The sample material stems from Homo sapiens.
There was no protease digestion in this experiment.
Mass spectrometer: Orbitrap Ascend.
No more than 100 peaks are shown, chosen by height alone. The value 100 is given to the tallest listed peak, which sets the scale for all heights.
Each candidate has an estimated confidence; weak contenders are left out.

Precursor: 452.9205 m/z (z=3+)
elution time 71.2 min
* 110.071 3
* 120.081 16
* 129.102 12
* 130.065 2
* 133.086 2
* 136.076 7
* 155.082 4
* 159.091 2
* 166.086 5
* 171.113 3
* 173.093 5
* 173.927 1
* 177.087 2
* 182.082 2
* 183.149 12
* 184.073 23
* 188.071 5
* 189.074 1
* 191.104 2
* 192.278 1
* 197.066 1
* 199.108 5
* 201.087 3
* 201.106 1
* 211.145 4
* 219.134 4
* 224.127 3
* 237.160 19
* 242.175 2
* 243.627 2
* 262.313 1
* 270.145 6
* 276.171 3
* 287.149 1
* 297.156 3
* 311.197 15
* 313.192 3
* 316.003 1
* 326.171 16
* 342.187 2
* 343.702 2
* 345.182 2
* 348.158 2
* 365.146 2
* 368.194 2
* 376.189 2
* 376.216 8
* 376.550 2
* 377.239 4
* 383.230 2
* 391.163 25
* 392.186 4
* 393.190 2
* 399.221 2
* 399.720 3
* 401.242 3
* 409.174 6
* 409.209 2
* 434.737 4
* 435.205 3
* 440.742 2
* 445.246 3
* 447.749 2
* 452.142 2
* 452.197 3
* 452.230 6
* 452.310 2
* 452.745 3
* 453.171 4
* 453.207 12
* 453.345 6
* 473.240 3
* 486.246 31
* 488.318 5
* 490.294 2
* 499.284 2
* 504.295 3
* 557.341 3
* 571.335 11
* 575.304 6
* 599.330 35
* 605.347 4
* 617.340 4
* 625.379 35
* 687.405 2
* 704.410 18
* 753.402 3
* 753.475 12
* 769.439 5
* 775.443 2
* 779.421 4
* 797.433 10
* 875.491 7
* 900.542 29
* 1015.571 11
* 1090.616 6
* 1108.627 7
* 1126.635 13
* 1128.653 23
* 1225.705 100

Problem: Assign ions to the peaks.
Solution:
m/z 219.134: y2 +TV
m/z 488.318: y4 +RI
m/z 625.379: y5 +H
m/z 313.192: y5^2+
m/z 753.475: y6 +K
m/z 377.239: y6^2+
m/z 900.542: y7 +F
m/z 1015.571: y8 +D
m/z 1128.653: y9 +L
m/z 1225.705: y10 +P
m/z 342.187: b3 +MPL
m/z 499.284: y8-H2O^2+
m/z 201.106: a2
m/z 326.171: int PLD
m/z 376.189: int LDF
m/z 473.240: int PLDF
m/z 110.071: imm. H
m/z 120.081: imm. F

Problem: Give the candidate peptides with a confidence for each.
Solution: MPLDFKHRITV
Reliability: 0.99
Likely co-fragmented peptide: EAFRLPTA (2+, m/z 452.75): y2 191.104, b2 201.087, b3 348.158, y4 401.242, y5 557.341, b5 617.340, y6 704.410, y7 775.443